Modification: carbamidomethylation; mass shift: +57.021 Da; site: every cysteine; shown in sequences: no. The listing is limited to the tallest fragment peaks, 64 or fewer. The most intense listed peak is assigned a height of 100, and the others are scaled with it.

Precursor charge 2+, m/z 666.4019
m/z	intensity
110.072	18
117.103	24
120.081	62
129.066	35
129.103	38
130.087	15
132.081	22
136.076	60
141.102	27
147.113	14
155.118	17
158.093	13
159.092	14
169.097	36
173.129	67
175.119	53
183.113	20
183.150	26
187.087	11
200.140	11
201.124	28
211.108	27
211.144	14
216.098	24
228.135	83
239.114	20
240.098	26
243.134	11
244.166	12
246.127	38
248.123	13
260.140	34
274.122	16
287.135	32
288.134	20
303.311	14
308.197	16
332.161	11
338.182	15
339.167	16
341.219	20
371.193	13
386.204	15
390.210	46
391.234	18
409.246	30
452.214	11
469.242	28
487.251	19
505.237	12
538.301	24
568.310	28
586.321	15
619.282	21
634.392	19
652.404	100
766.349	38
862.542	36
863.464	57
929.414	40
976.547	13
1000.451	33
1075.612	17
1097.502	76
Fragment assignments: y1 (147.113); y2 (244.166); y6 (652.404); y8 (862.542); b2 (228.135); b3 (341.219); y1-H2O (129.103); y1-NH3 (130.087); y6-H2O (634.392); b2-NH3 (211.108); a2 (200.140)
Top candidate: VQLEPLPPLTPK - high
Modified residues: none
Error: +2.4 ppm
Backbone bonds with an ion: 6 of 11
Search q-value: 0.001
Protein match: Terminal uridylyltransferase 7 (Tut7, Q5BLK4)
Protein positions: 981-992
Protein's organism: Mus musculus
Order not shown by the fragments: V1-Q2, P5-L6, P7-T10

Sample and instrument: The sample under study is from Mus musculus. Experimental condition: strain: C57BL/6J; material: isolated lung alveolar type 2 cells; genotype: Sftpc I73T knock-in (I73T/CreERT). Digestion enzyme: trypsin. Spectra were recorded on Q Exactive HF using HCD fragmentation.